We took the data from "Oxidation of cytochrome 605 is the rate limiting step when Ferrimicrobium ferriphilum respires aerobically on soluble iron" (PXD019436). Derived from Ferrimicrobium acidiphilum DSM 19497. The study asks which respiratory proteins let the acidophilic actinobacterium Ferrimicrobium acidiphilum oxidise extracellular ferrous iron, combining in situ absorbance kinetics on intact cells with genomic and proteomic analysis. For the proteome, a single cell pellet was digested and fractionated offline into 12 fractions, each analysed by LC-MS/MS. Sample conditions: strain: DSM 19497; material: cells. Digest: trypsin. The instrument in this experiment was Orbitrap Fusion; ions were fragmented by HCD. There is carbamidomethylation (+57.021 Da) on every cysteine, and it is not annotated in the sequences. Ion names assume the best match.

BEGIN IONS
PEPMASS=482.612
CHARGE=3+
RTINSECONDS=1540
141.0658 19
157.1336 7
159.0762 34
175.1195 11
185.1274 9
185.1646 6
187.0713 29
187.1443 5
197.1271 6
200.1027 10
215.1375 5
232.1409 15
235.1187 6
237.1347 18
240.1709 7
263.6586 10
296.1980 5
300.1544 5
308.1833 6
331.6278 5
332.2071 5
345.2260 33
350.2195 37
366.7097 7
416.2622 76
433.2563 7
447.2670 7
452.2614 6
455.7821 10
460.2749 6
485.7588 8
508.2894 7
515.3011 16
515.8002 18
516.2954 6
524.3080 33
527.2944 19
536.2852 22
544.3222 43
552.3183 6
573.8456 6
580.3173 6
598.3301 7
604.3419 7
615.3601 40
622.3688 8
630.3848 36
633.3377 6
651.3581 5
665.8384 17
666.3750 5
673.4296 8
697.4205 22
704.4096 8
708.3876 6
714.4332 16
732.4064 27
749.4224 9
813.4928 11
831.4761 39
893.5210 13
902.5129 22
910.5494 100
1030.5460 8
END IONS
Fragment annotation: 175.1195 is y(1) +R, 232.1409 is y(2) +G, 345.2260 is y(3) +I, 416.2622 is y(4) +A, 544.3222 is y(5) +Q, 615.3601 is y(6) +A, 308.1833 is y(6)++, 714.4332 is y(7) +V, 813.4928 is y(8) +V, 910.5494 is y(9) +P, 455.7821 is y(9)++, 524.3080 is y(10)++ +H, 573.8456 is y(11)++ +V, 630.3848 is y(12)++ +I, 187.0713 is b(2) +GE, 300.1544 is b(3) +I, 536.2852 is b(5) +VH, 633.3377 is b(6) +P, 732.4064 is b(7) +V, 366.7097 is b(7)++, 831.4761 is b(8) +V, 902.5129 is b(9) +A, 527.2944 is y(5)-NH3, 598.3301 is y(6)-NH3, 893.5210 is y(9)-NH3, 447.2670 is y(9)-NH3++, 515.8002 is y(10)-NH3++, 159.0762 is a(2), 508.2894 is a(5), 704.4096 is a(7), 157.1336 is AI-CO internal, 185.1274 is AI internal, 197.1271 is PV internal, 200.1027 is AQ internal, 235.1187 is HP internal, 237.1347 is VH internal, 296.1980 is PVV internal, 350.2195 is IVH internal, 433.2563 is VHPV internal
Candidate: GEIVHPVVAQAIGR (prob. 99%)
Intensity explained: 80% | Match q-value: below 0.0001 | Source protein: Alanine dehydrogenase 1 (ald, A0A0D8FYF4) | Protein positions: 338-351 | Observed mass: 1444.814 Da | Residues whose order the peaks leave open: G1-E2